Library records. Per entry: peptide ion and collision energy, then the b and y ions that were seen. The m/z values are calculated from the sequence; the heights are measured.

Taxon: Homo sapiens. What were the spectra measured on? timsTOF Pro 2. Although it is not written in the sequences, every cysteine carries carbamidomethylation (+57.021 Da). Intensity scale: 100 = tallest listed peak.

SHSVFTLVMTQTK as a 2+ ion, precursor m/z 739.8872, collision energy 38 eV
225.098 = 61 b2
312.130 = 97 b3
376.219 = 39 y3
411.199 = 34 b4
477.267 = 61 y4
558.267 = 73 b5
608.307 = 73 y5
659.315 = 56 b6
707.376 = 73 y6
772.399 = 58 b7
820.460 = 20 y7
871.467 = 73 b8
921.507 = 6 y8
1002.508 = 100 b9
1068.576 = 36 y9
1167.644 = 51 y10
1254.676 = 51 y11

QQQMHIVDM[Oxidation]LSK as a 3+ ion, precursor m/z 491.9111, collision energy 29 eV
257.124 = 81 b2
347.229 = 40 y3
479.755 = 71 y8++
494.264 = 62 y4
545.275 = 100 y9++
564.252 = 88 b9++
609.291 = 77 y5
609.305 = 67 y10++
653.282 = 37 b5
664.310 = 91 b11++
708.360 = 61 y6
821.444 = 71 y7
865.435 = 85 b7

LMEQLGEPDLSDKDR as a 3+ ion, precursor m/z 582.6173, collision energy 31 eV
245.132 = 22 b2
290.146 = 9 y2
310.654 = 19 y5++
367.196 = 21 y6++
374.174 = 12 b3
418.241 = 25 y3
424.709 = 17 y7++
473.235 = 100 y8++
502.233 = 15 b4
533.268 = 14 y4
537.757 = 14 y9++
566.267 = 66 y10++
615.317 = 9 b5
620.300 = 61 y5
622.810 = 50 y11++
672.339 = 6 b6
686.839 = 27 y12++
733.384 = 27 y6
751.360 = 20 y13++
786.367 = 6 b14++
801.381 = 11 b7
816.880 = 27 y14++
848.411 = 23 y7
945.464 = 40 y8
1074.506 = 11 y9
1131.528 = 11 y10
1244.612 = 5 y11
1372.670 = 7 y12

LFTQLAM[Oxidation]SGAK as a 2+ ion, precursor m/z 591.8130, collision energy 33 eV
261.160 = 21 b2
362.207 = 56 b3
580.276 = 68 y6
674.387 = 26 b6
693.360 = 100 y7
821.419 = 61 y8
821.423 = 50 b7
922.466 = 93 y9
965.476 = 34 b9
1069.535 = 39 y10